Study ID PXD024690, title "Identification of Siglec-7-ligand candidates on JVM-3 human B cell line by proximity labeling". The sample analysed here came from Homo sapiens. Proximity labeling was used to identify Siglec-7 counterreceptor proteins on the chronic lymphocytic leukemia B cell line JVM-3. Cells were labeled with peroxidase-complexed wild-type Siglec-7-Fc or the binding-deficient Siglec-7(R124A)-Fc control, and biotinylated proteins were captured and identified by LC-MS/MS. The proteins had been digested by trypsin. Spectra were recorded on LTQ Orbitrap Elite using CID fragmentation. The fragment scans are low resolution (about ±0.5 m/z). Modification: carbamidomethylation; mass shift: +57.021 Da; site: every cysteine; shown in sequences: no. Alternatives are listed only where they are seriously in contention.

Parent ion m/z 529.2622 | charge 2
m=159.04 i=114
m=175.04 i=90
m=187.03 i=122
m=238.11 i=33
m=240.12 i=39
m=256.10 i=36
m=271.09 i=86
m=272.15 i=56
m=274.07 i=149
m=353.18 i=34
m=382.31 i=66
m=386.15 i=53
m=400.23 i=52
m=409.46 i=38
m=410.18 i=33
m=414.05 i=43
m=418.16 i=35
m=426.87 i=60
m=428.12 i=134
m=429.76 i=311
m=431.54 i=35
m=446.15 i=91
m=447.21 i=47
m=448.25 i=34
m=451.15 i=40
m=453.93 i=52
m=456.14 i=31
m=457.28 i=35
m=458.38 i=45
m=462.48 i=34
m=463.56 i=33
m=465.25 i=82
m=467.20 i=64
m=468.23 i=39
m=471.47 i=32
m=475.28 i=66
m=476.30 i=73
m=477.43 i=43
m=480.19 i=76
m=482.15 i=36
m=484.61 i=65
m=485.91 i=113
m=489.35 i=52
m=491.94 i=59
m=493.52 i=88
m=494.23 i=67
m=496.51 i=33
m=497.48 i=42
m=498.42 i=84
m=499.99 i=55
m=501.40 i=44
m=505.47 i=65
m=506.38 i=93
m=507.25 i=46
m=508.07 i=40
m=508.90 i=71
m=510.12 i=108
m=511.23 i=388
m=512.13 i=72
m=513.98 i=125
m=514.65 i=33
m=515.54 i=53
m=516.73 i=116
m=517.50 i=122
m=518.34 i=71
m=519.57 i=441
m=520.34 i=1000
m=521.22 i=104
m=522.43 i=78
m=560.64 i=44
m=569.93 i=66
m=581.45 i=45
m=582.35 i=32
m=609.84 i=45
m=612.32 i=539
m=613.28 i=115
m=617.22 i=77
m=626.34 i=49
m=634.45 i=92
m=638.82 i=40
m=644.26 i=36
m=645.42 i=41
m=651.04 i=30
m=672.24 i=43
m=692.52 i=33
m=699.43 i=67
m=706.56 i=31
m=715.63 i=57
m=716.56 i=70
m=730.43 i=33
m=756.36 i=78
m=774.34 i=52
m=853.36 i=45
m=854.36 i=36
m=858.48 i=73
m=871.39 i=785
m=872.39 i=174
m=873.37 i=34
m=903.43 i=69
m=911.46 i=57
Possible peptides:
- SVS[Formyl]GSPEPAAK (confidence 55%)
- SVSGS[Formyl]PEPAAK (confidence 25%)
- another sequence or form (confidence 20%)
Neutral mass: 1056.510 Da
Ions assigned (top candidate): 159.04 -> a_2, 187.03 -> b_2, 271.09 -> y_3-H2O, 274.07 -> a_3, 386.15 -> y_4, 428.12 -> b_5-H2O, 446.15 -> b_5, 485.91 -> y_10^2+, 520.34 -> prec-H2O^2+, 612.32 -> y_6, 613.28 -> y_6 isotope, 672.24 -> b_7, 699.43 -> y_7, 756.36 -> y_8, 853.36 -> y_9-H2O, 871.39 -> y_9, 872.39 -> y_9 isotope, 911.46 -> b_10